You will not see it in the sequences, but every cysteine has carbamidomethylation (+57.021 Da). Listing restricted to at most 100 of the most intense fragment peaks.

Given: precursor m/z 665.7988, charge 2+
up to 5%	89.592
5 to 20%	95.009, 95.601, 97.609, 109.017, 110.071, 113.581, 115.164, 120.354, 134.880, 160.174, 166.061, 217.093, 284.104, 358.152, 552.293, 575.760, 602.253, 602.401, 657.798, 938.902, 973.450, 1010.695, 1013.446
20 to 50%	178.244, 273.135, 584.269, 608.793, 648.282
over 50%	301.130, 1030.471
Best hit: YHGGNYSPNGHK
Confidence: strong, 90%
PTMs: none | Calculated monoisotopic mass: 1329.5850 Da | Cleavages seen: 4 of 11 | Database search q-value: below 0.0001 | Observed mass: 1329.583 Da | Stretches of unproven order: G4-S7, P8-K12
Peak identities: immonium H at 110.071; a2 at 273.135; b2 at 301.130; b3 at 358.152; y5 at 552.293; y11-NH3 2+ at 575.760; y11 2+ at 584.269; y9 at 973.450; y10-NH3 at 1013.446; y10 at 1030.471

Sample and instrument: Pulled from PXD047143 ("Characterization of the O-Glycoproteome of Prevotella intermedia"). Sample organism: Prevotella intermedia ATCC 25611 = DSM 20706. The sample: strain: ATCC 25611. For digestion, trypsin was used. MS instrument: Orbitrap Fusion Lumos.